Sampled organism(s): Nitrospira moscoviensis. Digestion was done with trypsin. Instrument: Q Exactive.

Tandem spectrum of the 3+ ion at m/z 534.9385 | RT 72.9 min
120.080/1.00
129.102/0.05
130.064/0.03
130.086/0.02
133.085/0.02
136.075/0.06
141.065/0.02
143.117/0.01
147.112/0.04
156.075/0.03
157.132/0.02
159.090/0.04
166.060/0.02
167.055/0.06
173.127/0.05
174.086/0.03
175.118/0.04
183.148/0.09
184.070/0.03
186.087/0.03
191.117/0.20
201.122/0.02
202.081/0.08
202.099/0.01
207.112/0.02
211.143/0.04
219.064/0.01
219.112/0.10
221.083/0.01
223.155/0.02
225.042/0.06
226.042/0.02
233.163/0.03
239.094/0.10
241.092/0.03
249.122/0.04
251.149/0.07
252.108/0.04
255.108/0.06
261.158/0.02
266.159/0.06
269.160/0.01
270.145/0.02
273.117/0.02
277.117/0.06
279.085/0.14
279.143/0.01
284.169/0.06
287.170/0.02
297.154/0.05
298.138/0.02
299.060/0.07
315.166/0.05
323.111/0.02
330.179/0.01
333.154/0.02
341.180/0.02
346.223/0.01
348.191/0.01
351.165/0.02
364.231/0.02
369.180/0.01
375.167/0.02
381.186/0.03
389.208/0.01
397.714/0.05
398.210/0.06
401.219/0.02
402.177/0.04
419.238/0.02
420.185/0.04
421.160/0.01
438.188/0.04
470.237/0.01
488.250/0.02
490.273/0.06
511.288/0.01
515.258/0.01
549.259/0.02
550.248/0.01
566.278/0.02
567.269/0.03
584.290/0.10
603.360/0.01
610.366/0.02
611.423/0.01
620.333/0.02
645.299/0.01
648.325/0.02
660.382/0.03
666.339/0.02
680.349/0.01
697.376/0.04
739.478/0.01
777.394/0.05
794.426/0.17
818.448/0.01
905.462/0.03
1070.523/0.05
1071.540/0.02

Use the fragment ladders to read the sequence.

The 3+ precursor ion, m/z 534.9385, has neutral mass 1601.794 Da.

The y series is read from the C-terminus and starts from water plus a proton (19.018):
y1 147.112: +128.094 = K
y2 284.169: +137.057 = H
y3 398.210: +114.041 = N
y4 584.290: +186.080 = W
y5 697.376: +113.086 = L/I
y6 794.426: +97.050 = P
y8 1070.523: +276.097 = a gap that could be E + F, or E + M(+15.99)
Subtract the last y ion from the whole peptide (MH+): 532.28 = a gap of unknown composition

b ions: N-terminus first, starting mass one proton (1.007):
b2 219.112: +218.105 = a gap that could be A + F
b3 333.154: +114.042 = N
b4 420.185: +87.031 = S

Between the cleavages of b 420.185 and y 1070.523, by the precursor mass: 113.10 = L/I

These steps get as far as (218.105 Da)NSL(276.097 Da)PLWNHK, leaving the gaps open. Any L could be I.

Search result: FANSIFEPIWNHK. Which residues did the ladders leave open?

The gap of 218.105 is FA, calculated 218.106.
The gap of 276.097 is FE, calculated 276.111.
Peptide mass: 1601.799 Da (calculated).

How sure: 0.99
Ion assignments: y1 at 147.11 | y2 at 284.17 | y3 at 398.21 | y4 at 584.29 | y5 at 697.38 | y6 at 794.43 | y6(2+) at 397.71 | y8 at 1070.52 | b2 at 219.11 | b3 at 333.15 | b4 at 420.19 | y1-H2O at 129.10 | y1-NH3 at 130.09 | y2-H2O at 266.16 | y3-NH3 at 381.19 | y4-H2O at 566.28 | y4-NH3 at 567.27 | y6-NH3 at 777.39 | y6-NH3(2+) at 389.21 | y7-H2O at 905.46 | b4-H2O at 402.18 | b5-H2O at 515.26 | a2 at 191.12 | int(SI-CO) at 173.13 | int(NS-CO) at 174.09 | int(PI-CO) at 183.15 | int(NS-H2O) at 184.07 | int(AN) at 186.09 | int(SI) at 201.12 | int(NS) at 202.08 | int(PI) at 211.14 | int(IF-CO) at 233.16 | int(FE-CO) at 249.12 | int(NH) at 252.11 | int(ANS-H2O) at 255.11 | int(IF) at 261.16 | int(ANS) at 273.12 | int(FE) at 277.12 | int(NSI-H2O) at 297.15 | int(NSI) at 315.17 | int(SIF-H2O) at 330.18 | int(SIF) at 348.19 | int(WNH) at 438.19 | int(PIWNH) at 648.33 | F immonium at 120.08 | W immonium at 159.09